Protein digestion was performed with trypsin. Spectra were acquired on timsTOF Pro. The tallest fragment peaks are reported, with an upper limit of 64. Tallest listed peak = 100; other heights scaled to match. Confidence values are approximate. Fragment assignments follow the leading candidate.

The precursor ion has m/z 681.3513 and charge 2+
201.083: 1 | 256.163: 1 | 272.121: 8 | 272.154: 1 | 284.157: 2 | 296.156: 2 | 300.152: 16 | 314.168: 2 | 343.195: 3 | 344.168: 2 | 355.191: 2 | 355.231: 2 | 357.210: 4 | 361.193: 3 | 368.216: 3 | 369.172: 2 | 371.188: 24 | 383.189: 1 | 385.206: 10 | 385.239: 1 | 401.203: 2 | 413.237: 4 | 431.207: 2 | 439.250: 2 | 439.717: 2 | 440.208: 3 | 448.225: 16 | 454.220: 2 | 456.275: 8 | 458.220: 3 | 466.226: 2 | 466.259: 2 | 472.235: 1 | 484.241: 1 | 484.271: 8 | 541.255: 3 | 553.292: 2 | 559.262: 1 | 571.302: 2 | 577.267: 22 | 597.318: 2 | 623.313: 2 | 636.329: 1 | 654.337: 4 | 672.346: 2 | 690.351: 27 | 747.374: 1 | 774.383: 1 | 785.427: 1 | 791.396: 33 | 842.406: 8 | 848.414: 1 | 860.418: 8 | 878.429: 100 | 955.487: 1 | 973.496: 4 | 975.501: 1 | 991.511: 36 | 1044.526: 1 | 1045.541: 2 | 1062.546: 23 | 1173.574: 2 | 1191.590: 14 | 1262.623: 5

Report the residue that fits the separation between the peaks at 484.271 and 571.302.
The spacing comes out at 87.031. That corresponds to serine (S), residue mass 87.032.

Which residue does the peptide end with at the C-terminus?
R, that is, arginine.

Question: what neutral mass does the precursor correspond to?
1360.688 Da = 2 × (m/z − 1.00728).

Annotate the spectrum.
361.193: y2
448.225: y3
577.267: y4
690.351: y5
791.396: y6
878.429: y7
439.717: y7++
991.511: y8
1062.546: y9
1191.590: y10
1262.623: y11
300.152: b3
371.188: b4
484.271: b5
571.302: b6
672.346: b7
785.427: b8
344.168: y2-NH3
559.262: y4-H2O
860.418: y7-H2O
973.496: y8-H2O
1044.526: y9-H2O
1173.574: y10-H2O
466.259: b5-H2O
553.292: b6-H2O
654.337: b7-H2O
272.154: a3
343.195: a4
456.275: a5
201.083: int AE
272.121: int AEA
296.156: int EAL-H2O
314.168: int EAL
385.206: int AEAL
431.207: int STLE

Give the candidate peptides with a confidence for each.
VAEALSTLESWR
Assignment confidence: very strong, 99%
Lower-ranked matches: n/a